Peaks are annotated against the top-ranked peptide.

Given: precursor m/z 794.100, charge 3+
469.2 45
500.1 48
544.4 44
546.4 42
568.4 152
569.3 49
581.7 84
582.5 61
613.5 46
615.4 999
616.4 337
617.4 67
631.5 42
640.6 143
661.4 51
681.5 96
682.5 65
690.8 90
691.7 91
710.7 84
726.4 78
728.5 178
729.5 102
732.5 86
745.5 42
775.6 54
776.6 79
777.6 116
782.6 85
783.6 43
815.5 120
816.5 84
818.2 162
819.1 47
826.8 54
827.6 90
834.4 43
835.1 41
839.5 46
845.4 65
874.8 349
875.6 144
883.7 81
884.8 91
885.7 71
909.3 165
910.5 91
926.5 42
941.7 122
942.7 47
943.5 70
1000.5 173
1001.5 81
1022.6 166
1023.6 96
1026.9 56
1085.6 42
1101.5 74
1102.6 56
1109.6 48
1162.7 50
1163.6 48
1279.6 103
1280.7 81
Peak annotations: 615.4 y5 | 728.5 y6 | 815.5 y7 | 943.5 y8 | 1000.5 y9 | 568.4 b6 | 681.5 b7 | 1022.6 b10 | 1109.6 b11 | 640.6 b13++ | 690.8 b14++ | 883.7 b18++ | 926.5 y8-NH3 | 546.4 b11-H2O++ | 1162.7 b12-H2O | 631.5 b13-H2O++ | 710.7 b15-H2O++ | 818.2 b17-H2O++ | 874.8 b18-H2O++ | 569.3 b6 isotope | 616.4 y5 isotope | 729.5 y6 isotope | 1001.5 y9 isotope | 1023.6 b10 isotope
Sequence: (+26)-AGVSNLLDILSAVTGQSIPELEK
Est. probability: 80%

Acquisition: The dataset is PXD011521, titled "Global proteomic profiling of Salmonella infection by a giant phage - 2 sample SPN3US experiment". The protease used was trypsin. Instrument for these spectra: LTQ Orbitrap Velos. MS2 resolution: low (0.5 m/z tolerance).